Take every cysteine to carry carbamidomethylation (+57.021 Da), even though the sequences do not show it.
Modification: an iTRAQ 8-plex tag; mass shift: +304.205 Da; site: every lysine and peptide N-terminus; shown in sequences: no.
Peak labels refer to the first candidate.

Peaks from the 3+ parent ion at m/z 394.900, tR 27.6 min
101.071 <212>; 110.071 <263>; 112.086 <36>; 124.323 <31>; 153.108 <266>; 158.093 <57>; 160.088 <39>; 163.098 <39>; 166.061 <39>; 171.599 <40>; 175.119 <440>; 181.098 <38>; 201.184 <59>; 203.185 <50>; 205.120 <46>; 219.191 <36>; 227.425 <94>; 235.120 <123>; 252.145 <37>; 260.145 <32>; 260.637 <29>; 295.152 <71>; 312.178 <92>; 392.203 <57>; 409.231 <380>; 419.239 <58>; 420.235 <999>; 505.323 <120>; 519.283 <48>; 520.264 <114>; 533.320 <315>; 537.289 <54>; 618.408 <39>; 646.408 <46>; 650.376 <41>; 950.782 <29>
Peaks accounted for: 175.119 -> y1, 312.178 -> y2, 409.231 -> y3, 205.120 -> y3 2+, 537.289 -> y4, 650.376 -> y5, 420.235 -> b1, 533.320 -> b2, 646.408 -> b3, 158.093 -> y1-NH3, 295.152 -> y2-NH3, 392.203 -> y3-NH3, 520.264 -> y4-NH3, 260.637 -> y4-NH3 2+, 618.408 -> a3, 235.120 -> internal PH, 101.071 -> imm. Q, 110.071 -> imm. H, 112.086 -> imm. R-NH3
Sequence: DLLQPHR 99%
Mods: only the fixed ones | Formula: C45[13C]7H87N16[15N]O14 | Calculated mass: 1181.6824 Da | Share of listed intensity explained: 76% | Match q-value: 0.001 | Protein: Protein O-glucosyltransferase 3 (POGLUT3, A0A452FHJ0) | Protein positions: 451-457 | Organism: Capra hircus | Order not shown by the fragments: none

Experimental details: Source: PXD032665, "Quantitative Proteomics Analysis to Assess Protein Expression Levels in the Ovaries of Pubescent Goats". Taxon: Capra hircus. Experimental condition: strain: Anhui white goat; material: ovary; itraq mix: prepubertal and pubertal ovaries. Enzyme used for proteolysis: trypsin. Data acquired on Q Exactive HF.